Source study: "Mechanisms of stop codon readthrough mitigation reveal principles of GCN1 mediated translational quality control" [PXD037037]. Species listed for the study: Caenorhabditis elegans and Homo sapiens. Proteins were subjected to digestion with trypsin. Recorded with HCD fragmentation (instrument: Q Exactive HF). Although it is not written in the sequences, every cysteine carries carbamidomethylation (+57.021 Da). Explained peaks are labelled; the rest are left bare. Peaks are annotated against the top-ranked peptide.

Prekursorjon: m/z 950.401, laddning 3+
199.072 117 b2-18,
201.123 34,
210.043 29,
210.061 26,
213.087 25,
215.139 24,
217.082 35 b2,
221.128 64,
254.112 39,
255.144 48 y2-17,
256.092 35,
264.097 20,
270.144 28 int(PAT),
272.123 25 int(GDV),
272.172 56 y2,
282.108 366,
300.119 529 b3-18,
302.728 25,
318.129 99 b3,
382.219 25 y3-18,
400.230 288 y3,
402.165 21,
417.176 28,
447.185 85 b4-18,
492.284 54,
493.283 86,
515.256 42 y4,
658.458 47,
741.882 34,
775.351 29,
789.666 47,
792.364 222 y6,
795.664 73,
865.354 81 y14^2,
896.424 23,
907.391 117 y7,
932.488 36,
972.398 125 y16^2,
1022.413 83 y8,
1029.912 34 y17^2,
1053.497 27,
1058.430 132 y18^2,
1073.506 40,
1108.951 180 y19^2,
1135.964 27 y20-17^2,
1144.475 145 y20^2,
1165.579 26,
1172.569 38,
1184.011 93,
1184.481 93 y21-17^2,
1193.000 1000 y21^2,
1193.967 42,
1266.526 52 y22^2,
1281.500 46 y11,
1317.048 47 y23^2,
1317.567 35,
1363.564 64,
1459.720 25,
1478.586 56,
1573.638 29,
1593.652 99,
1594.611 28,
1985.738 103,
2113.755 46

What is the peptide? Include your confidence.
DTTFPATGDVDRYESGDDN[Deamidated]NYDQPR
P(correct): 98%
Other candidates: none in contention

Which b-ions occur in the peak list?
b2 and b3.